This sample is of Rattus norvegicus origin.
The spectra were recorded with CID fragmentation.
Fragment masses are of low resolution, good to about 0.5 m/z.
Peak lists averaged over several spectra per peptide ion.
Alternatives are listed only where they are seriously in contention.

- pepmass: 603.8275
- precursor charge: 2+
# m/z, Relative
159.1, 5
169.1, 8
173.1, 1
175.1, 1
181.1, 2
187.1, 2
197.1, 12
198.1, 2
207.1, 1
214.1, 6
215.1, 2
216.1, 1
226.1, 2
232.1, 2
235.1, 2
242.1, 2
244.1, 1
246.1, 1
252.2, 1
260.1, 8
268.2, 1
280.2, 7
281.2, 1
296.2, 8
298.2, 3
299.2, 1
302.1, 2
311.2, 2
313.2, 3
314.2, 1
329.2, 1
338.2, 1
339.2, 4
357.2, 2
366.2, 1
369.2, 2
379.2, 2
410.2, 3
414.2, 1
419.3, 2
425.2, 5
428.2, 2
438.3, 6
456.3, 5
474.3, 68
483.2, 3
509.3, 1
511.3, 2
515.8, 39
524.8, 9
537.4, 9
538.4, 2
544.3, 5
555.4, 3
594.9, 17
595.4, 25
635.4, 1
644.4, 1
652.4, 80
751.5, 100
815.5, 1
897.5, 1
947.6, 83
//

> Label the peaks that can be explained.
y3 +SYR 425.2
y5 +GL 595.4
y6 +G 652.4
y7 +V 751.5
y9 +PV 947.6
y9^2 474.3
y10^2 +T 524.8
b2 +TG 159.1
b3 +T 260.1
b5 +PV 456.3
b6 +V 555.4
y10-18^2 515.8
y11-18^2 544.3
b4-18 339.2
b5-18 438.3
b6-18 537.4
a3 232.1
a5 428.2
prec-18^2 594.9

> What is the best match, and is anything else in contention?
1. TGTPVVGGLSYR (0.99)

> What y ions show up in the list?
y3, y5, y6, y7, y9 and y10.

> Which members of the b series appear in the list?
b2, b3, b5 and b6.

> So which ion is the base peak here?
m/z 751.5, ion y7, the last 7 residues (VGGLSYR), charge 1+.